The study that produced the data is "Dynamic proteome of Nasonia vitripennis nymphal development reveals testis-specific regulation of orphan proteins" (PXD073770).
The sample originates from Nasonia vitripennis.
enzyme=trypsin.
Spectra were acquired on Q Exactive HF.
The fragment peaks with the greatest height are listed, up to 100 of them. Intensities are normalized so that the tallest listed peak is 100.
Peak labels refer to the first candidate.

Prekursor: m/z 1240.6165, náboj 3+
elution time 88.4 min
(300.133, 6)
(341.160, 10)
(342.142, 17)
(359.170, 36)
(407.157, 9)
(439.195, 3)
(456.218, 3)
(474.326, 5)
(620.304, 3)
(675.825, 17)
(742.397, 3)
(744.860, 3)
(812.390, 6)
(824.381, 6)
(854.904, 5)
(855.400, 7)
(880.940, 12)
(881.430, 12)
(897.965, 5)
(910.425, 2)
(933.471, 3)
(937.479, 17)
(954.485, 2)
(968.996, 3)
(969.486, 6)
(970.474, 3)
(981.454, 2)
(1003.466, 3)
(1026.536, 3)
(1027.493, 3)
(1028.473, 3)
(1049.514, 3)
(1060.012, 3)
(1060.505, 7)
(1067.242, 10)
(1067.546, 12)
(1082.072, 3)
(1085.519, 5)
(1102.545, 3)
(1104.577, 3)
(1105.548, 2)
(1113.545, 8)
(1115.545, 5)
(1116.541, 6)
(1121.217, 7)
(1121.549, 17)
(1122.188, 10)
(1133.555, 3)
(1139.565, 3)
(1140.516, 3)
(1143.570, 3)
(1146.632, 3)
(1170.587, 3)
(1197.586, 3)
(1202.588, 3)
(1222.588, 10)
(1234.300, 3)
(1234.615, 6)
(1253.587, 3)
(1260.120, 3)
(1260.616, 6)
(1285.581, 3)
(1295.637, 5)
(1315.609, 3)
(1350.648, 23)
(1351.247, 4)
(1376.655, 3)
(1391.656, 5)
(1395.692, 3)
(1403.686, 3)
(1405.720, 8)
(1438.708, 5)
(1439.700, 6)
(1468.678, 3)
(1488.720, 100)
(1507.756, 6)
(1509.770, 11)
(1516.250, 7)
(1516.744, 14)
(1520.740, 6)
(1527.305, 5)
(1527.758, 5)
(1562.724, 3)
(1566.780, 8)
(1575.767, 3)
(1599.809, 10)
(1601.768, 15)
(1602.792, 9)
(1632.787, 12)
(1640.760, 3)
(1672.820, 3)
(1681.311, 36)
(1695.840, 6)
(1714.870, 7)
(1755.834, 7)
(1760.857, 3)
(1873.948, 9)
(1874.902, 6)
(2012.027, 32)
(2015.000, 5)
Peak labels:
y6: 812.390
y8 +TI: 1026.536
y9 +S: 1113.545
y10 +F: 1260.616
y11 +M: 1391.656
y12 +P: 1488.720
y12(2+): 744.860
y13 +I: 1601.768
y14 +L: 1714.870
y17 +PAE: 2012.027
y25(2+): 1438.708
y28(2+) +PQY: 1632.787
y29(2+) +P: 1681.311
y29(3+): 1121.217
y31(3+) +PF: 1202.588
b3 +NPF: 359.170
b4 +P: 456.218
b12: 1315.609
b15(2+) +QHQ: 854.904
b18(2+) +PAE: 1003.466
b19(2+) +L: 1060.012
b20(2+) +I: 1116.541
y27-NH3(2+): 1575.767
y29-NH3(2+): 1672.820
b3-H2O: 341.160
b3-NH3: 342.142
b4-NH3: 439.195
b14-H2O: 1562.724
b23-NH3(2+): 1295.637
precursor-H2O(3+): 1234.615
b15(2+) isotope: 855.400
y29(3+) isotope: 1121.549
ID: NPFPPQYAAISEQHQPAELIPMFSTIEYTIMR
ID confidence: 90%
Competing matches: none close
PTMs: none
Formula: C170H255N41O49S2
Precursor mass error: +3.0 ppm
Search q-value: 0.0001
Protein: Protein transport protein SEC23 (100114786, A0A7M7GDQ9)
Measured neutral mass: 3718.828 Da